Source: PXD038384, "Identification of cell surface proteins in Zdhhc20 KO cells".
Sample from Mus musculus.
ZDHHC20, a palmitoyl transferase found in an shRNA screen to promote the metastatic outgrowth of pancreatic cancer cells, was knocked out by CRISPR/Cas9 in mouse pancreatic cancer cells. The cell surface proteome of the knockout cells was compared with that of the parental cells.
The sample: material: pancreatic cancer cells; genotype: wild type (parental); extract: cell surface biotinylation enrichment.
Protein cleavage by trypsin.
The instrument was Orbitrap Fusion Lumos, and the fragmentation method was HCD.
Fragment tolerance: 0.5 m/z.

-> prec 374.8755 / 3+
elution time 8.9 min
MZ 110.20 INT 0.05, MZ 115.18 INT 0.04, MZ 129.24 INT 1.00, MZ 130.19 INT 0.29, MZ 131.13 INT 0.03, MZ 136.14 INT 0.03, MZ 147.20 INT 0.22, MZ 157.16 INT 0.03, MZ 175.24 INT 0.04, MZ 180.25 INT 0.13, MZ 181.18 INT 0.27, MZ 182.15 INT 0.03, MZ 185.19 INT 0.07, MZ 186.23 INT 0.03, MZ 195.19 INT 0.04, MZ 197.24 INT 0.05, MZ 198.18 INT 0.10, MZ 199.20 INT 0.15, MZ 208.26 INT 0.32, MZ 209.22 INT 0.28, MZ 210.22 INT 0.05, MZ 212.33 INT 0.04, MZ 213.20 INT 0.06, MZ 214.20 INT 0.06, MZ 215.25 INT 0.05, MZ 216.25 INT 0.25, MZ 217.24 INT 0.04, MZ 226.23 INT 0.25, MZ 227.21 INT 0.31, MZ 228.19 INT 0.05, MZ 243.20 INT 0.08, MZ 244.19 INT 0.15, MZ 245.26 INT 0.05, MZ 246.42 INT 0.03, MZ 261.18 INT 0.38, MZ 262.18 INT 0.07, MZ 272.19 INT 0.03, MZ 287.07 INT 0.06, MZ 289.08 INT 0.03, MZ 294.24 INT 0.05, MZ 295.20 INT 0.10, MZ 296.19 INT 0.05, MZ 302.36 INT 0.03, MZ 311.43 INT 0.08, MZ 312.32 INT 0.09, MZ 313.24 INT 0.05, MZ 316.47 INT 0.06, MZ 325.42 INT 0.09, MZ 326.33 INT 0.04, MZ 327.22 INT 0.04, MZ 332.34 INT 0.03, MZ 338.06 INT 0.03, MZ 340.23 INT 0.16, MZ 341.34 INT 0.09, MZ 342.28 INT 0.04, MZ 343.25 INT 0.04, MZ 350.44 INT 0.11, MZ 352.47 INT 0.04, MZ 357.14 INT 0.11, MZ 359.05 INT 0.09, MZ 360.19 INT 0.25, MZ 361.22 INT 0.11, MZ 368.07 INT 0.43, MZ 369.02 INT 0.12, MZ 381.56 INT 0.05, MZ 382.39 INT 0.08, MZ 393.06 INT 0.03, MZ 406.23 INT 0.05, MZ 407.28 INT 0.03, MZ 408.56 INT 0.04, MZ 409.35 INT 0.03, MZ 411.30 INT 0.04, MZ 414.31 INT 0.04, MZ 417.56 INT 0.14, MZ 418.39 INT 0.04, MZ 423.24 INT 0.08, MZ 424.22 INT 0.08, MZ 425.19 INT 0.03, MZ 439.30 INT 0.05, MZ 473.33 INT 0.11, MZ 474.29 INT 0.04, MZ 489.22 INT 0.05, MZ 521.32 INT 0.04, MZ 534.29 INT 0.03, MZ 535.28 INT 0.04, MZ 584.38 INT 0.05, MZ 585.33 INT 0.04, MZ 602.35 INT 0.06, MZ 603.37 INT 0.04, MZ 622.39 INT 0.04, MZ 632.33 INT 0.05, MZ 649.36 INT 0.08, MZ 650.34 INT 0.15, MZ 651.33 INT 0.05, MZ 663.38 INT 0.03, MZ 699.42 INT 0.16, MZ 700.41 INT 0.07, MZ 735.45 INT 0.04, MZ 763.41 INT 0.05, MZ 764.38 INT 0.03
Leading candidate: (-17.03)-QPSKPEIVNK
Posterior probability: 99%
Mods: cyclisation to pyroglutamate on the N-terminus
Monoisotopic mass: 1121.6081 Da
Error: -3.0 ppm
Explained intensity: 31%
Bond coverage: 6 of 9
From protein: CD166 antigen (Alcam, Q61490)
Protein's organism: Mus musculus
Neutral mass: 1121.605 Da
Order not fixed by the main ion series: Q1-K4
Peak assignments:
| m/z | ion |
|---|---|
| 129.24 | y1-H2O |
| 147.20 | y1 |
| 244.19 | y2-NH3 |
| 261.18 | y2 |
| 350.44 | y6++ |
| 360.19 | y3 |
| 382.39 | b7++ |
| 424.22 | b4 |
| 425.19 | b4 isotope |
| 473.33 | y4 |
| 474.29 | y4 isotope |
| 521.32 | b5 |
| 602.35 | y5 |
| 650.34 | b6 |
| 651.33 | b6 isotope |
| 699.42 | y6 |
| 700.41 | y6 isotope |
| 763.41 | b7 |